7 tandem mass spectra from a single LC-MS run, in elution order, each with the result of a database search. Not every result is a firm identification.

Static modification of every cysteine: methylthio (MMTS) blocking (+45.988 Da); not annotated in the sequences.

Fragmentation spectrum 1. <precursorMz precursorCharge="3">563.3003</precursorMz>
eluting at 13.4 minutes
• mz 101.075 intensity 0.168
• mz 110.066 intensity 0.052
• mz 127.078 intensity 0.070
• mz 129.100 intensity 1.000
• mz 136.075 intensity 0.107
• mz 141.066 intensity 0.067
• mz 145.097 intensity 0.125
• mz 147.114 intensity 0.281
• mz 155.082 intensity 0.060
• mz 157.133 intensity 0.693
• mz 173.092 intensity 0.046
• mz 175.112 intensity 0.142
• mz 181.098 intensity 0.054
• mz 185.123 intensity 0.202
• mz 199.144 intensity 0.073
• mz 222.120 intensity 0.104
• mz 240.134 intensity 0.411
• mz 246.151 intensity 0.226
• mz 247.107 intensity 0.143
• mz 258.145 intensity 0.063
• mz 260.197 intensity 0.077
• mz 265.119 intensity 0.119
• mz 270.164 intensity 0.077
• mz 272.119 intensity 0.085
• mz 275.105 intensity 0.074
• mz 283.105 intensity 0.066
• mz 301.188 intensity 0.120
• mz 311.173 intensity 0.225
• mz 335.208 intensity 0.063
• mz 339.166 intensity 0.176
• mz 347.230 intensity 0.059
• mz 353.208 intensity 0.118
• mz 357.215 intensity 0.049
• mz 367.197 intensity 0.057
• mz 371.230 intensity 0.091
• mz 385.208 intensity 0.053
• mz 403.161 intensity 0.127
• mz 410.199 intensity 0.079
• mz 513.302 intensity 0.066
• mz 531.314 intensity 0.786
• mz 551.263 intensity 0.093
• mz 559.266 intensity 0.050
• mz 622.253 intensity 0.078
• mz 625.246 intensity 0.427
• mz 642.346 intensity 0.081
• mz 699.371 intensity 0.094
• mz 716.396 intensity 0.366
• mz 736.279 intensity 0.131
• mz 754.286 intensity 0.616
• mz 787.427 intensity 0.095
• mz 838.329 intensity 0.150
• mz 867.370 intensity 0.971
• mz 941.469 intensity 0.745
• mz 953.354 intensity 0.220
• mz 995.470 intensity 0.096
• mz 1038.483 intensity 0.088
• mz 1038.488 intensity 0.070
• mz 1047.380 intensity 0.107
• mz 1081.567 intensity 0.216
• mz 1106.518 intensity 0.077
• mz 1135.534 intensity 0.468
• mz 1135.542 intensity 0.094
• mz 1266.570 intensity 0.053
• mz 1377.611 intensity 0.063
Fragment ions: no assignments
Leading candidate: no reliable match

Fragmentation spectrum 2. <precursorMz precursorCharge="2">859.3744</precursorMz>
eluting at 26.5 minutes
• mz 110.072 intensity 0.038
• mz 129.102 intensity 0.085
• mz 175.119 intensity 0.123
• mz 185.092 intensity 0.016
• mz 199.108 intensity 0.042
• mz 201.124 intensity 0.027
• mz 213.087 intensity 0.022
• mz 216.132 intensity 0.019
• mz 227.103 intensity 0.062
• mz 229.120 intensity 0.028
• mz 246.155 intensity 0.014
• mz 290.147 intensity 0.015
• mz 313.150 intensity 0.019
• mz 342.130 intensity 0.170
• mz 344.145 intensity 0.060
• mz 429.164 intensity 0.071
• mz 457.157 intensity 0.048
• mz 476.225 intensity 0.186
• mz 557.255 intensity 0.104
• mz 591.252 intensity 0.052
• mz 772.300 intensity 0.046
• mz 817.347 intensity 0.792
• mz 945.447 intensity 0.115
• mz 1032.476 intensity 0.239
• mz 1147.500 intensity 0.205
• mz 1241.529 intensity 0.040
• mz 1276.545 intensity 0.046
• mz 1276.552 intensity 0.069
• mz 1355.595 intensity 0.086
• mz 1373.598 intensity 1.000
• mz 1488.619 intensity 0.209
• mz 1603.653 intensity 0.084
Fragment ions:
- 175.119: y1
- 290.147: y2
- 476.225: y3
- 591.252: y4
- 817.347: y6
- 945.447: y7
- 1032.476: y8
- 1147.500: y9
- 1276.545: y10
- 1373.598: y11
- 1488.619: y12
- 1603.653: y13
- 229.120: b2
- 344.145: b3
- 772.300: b7
- 1241.529: b11
- 1355.595: y11-H2O
- 201.124: a2
- 185.092: internal DP-CO
- 199.108: internal PE-CO
- 213.087: internal DP
- 216.132: internal SK
- 227.103: internal PE
- 342.130: internal DPE
- 429.164: internal PEDS
- 457.157: internal DDPE
- 557.255: internal PEDSK
Leading candidate: IDDPEDSKPEDWDR selected as M+1, firm, 99%
Cleavages seen: 12 of 13
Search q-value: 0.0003
Order taken from the database: P9-E10

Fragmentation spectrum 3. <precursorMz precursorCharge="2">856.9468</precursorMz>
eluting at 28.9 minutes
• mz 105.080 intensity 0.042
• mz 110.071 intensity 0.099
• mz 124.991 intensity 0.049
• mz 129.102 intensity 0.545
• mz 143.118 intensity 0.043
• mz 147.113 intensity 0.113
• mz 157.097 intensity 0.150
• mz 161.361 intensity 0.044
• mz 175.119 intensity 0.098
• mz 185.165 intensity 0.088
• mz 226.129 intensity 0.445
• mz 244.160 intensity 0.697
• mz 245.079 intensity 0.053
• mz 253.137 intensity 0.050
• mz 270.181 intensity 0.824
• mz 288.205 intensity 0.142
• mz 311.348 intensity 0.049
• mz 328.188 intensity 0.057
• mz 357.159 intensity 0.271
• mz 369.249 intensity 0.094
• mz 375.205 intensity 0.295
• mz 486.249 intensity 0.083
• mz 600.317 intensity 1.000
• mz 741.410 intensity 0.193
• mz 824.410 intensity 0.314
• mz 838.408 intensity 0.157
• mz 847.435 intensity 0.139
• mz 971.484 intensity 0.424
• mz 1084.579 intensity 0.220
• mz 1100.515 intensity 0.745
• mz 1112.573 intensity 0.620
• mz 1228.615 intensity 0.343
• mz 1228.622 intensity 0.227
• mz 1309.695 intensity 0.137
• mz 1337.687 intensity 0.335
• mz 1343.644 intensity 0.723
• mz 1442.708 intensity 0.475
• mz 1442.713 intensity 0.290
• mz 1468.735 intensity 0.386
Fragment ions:
- 147.113: y1
- 375.205: y3
- 600.317: y5
- 824.410: y7
- 971.484: y8
- 1100.515: y9
- 1228.615: y10
- 1343.644: y11
- 1442.708: y12
- 157.097: b2
- 270.181: b3
- 369.249: b4
- 741.410: b7
- 1112.573: b10
- 1337.687: b12
- 1468.735: b13
- 129.102: a2
- 1084.579: a10
- 1309.695: a12
- 847.435: p-H2O^2
- 328.188: internal IVD
- 357.159: internal PQM
- 110.071: imm H
Leading candidate: GVIVDKEFSHPQMPK selected as M+1, firm, 99%
Cleavages seen: 11 of 14
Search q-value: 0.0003
Order taken from the database: G1-V2, S9-H10, P11-Q12

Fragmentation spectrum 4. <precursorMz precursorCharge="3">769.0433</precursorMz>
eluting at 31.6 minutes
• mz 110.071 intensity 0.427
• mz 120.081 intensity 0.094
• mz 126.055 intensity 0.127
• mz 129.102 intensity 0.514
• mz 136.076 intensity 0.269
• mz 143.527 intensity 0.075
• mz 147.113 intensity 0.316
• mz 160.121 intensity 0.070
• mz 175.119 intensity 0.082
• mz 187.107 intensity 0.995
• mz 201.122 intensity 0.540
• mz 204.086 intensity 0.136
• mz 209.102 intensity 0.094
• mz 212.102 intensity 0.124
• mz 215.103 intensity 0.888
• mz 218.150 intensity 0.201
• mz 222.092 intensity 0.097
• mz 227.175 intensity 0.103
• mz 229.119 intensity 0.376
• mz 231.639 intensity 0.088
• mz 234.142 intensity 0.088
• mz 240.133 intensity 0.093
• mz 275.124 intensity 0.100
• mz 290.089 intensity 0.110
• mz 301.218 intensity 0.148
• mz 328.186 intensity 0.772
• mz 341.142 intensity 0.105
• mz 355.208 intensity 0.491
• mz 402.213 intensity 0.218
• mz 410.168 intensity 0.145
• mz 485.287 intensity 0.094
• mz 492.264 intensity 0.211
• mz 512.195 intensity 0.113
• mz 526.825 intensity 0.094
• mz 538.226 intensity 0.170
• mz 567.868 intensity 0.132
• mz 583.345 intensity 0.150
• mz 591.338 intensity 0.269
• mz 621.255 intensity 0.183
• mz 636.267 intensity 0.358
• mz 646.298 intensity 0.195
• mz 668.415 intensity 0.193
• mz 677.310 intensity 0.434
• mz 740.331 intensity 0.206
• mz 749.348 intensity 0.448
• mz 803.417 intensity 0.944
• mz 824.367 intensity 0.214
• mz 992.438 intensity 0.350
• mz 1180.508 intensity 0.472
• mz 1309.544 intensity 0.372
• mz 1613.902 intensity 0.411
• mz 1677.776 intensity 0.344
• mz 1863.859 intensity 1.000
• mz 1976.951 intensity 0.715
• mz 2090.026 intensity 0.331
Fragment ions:
- 147.113: y1
- 218.150: y2
- 355.208: y3
- 492.264: y4
- 591.338: y5
- 803.417: y7
- 402.213: y7^2
- 1677.776: y15
- 1863.859: y16
- 1976.951: y17
- 2090.026: y18
- 215.103: b2
- 328.186: b3
- 129.102: y1-H2O
- 201.122: y2-NH3
- 187.107: a2
- 209.102: internal HA
- 227.175: internal II
- 275.124: internal HH
- 110.071: imm H
- 136.076: imm Y
Leading candidate: DVIIWGNHSSTQYPDVHHAK selected as M+1, firm, 98%
Cleavages seen: 10 of 19
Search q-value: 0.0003
Order taken from the database: D1-V2, G6-Y13, P14-D15

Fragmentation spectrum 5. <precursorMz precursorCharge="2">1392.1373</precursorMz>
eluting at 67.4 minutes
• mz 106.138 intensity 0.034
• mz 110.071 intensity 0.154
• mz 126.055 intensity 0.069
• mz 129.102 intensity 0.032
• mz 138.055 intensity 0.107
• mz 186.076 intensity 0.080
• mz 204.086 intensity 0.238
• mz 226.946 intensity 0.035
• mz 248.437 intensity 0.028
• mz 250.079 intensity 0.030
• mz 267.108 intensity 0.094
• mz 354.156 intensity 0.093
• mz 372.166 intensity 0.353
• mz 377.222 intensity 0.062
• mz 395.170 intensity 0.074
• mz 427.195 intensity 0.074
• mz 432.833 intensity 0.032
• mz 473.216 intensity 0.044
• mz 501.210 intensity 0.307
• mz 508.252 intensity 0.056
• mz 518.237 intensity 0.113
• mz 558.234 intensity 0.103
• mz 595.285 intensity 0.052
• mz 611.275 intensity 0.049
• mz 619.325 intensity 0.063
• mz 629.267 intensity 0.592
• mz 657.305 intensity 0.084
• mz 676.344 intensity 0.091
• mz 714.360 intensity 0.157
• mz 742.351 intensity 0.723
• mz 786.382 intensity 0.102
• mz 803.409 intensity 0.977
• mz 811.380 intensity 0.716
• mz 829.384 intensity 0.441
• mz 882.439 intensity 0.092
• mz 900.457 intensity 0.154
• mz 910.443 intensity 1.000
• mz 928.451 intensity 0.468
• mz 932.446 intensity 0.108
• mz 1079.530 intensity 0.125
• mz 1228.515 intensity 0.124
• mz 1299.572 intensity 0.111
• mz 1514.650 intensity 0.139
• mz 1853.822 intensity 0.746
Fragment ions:
- 377.222: y3
- 619.325: y5
- 803.409: y7
- 932.446: y8
- 1079.530: y9
- 1228.515: y10
- 1514.650: y13
- 1853.822: y16
- 372.166: b3
- 501.210: b4
- 629.267: b5
- 742.351: b6
- 829.384: b7
- 928.451: b8
- 129.102: y1-H2O
- 786.382: y7-NH3
- 354.156: b3-H2O
- 811.380: b7-H2O
- 910.443: b8-H2O
- 473.216: a4
- 714.360: a6
- 900.457: a8
- 267.108: internal HE
- 395.170: internal HEQ
- 427.195: internal PSNQ
- 508.252: internal HEQL
- 558.234: internal YHEQ
- 657.305: internal PSNQMV
- 110.071: imm H
Leading candidate: AYHEQLSVPEITNACFEPSNQMVK selected as M+2, firm, 99%
Cleavages seen: 13 of 23
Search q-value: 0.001
Order taken from the database: A1-H3, P9-I11, T12-A14, P18-S19, N20-Q21, M22-K24

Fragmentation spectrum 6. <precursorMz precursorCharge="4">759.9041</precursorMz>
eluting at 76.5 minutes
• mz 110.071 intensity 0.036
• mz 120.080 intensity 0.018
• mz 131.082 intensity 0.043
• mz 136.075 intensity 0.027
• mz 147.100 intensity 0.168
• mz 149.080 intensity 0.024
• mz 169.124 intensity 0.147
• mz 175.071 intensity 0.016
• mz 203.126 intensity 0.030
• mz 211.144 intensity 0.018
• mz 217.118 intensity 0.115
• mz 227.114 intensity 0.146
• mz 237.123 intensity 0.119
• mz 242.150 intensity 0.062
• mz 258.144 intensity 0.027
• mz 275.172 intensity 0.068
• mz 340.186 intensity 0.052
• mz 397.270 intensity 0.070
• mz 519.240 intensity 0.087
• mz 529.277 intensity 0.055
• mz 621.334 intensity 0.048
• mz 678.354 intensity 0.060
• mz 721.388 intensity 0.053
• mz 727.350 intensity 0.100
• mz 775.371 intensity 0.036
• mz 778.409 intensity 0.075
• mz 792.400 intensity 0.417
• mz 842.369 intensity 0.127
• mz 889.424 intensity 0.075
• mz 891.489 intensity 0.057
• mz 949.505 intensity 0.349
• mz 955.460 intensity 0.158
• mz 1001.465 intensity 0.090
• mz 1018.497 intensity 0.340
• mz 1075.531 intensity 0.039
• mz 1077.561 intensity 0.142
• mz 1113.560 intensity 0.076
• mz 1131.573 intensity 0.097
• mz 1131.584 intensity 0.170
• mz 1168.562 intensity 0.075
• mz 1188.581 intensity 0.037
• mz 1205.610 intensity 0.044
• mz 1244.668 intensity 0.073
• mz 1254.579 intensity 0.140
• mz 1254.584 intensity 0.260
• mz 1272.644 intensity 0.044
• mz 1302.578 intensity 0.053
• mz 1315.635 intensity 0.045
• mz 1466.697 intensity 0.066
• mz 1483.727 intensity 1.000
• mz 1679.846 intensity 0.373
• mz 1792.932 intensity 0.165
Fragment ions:
- 131.082: y2^2
- 727.350: y8
- 842.369: y9
- 955.460: y10
- 1168.562: y12
- 1315.635: y13
- 1483.727: y15
- 1679.846: y17
- 1792.932: y18
- 621.334: b6
- 678.354: b7
- 792.400: b8
- 1018.497: b10
- 1131.584: b11
- 1244.668: b12
- 1466.697: y15-NH3
- 775.371: b8-NH3
- 1001.465: b10-NH3
- 1113.560: b11-H2O
- 211.144: internal LP
- 242.150: internal LAG
- 340.186: internal PEL
- 529.277: internal PAFNV
- 110.071: imm H
- 120.080: imm F
Leading candidate: HIADLAGNPELILPVPAFNVIN[+0.9840]GGSHAGNK, good, 90%
Cleavages seen: 14 of 29
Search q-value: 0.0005
Order taken from the database: H1-A6, P9-E10, P14-V15, P16-A17, N19-V20, G23-G28, N29-K30

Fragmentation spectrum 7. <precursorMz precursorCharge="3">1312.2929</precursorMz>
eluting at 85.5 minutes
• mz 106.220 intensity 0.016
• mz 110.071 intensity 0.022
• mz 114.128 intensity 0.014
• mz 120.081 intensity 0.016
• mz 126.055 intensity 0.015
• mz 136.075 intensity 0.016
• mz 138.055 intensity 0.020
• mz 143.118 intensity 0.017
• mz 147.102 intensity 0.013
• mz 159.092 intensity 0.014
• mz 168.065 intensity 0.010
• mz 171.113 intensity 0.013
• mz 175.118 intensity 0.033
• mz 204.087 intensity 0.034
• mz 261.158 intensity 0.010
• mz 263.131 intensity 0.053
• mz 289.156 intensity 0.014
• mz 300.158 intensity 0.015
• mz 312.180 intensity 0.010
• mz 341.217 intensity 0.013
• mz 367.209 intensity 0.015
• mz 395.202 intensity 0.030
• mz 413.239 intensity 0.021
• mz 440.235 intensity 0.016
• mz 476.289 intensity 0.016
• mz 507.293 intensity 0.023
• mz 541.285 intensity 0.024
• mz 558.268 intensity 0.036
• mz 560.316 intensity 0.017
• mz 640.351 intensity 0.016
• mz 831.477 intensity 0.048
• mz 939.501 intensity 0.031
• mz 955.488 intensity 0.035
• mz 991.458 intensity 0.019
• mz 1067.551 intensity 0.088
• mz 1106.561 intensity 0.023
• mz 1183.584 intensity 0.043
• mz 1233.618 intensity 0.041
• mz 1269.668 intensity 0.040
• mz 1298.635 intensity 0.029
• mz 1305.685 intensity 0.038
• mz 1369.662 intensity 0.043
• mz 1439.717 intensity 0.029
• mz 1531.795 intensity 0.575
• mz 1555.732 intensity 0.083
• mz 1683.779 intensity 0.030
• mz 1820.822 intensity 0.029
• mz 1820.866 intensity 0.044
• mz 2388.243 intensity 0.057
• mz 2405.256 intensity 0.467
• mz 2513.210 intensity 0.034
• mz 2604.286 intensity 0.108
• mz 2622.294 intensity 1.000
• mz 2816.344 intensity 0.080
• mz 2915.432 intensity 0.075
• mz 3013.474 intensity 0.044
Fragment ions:
- 507.293: y4
- 1305.685: y13
- 1183.584: y23^2
- 2513.210: y24
- 2816.344: y27
- 171.113: b2
- 341.217: b4
- 143.118: a2
- 110.071: imm H
- 120.081: imm F
- 136.075: imm Y
Leading candidate: GILGYTEDAVVSTDFTGDTHSSIFDAGAGISLNDNFVK selected as M+1, tentative, 60%

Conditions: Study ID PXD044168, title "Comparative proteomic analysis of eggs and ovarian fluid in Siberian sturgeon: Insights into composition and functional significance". The sample derives from Acipenser baerii. The sample was digested using trypsin. Instrument: Orbitrap Exploris 480.